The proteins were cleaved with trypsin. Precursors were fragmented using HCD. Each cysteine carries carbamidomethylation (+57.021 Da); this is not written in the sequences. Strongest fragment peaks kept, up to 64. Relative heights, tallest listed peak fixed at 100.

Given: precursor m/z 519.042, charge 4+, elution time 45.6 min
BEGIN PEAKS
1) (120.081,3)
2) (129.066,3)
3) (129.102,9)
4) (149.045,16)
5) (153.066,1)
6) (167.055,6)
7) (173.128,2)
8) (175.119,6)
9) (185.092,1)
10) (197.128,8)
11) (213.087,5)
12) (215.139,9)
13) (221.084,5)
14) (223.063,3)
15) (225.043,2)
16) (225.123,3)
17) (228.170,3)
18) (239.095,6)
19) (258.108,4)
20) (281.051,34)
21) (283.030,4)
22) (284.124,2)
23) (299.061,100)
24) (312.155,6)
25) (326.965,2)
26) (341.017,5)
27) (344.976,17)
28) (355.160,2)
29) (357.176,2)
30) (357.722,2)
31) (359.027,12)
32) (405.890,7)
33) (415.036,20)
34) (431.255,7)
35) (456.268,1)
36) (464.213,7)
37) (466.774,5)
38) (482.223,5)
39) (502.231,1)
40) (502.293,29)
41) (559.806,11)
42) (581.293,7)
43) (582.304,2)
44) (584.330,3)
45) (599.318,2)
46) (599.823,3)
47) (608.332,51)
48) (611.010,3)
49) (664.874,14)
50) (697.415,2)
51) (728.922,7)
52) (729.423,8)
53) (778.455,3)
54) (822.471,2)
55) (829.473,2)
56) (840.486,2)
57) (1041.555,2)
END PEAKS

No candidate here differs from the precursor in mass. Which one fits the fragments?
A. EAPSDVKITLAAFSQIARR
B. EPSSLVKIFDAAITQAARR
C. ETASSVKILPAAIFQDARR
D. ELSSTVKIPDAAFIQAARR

D. In terms of matched b and y ions, the counts are 2 for A, 1 for B, 1 for C and 12 for D.

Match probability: 99%
What each peak is: y11^2+ at 608.332 | y9^2+ at 502.293 | y12^2+ at 664.874 | y10^2+ at 559.806 | a2 at 215.139 | y13^2+ isotope at 729.423 | y7^2+ at 431.255 | y13^2+ at 728.922 | y11^3+ at 405.890 | y1 at 175.119 | b3-H2O at 312.155 | y8^2+ at 466.774 | internal DAA at 258.108 | y5-NH3 at 584.330 | b2-H2O at 225.123 | immonium F at 120.081 | y17^3+ at 611.010 | y14^2+ at 778.455 | y11-NH3^2+ at 599.823 | y6-NH3 at 697.415 | internal PDA at 284.124 | b8-H2O at 840.486 | y6^2+ at 357.722 | internal PDAA at 355.160 | y4-NH3 at 456.268 | internal PDAAF at 502.231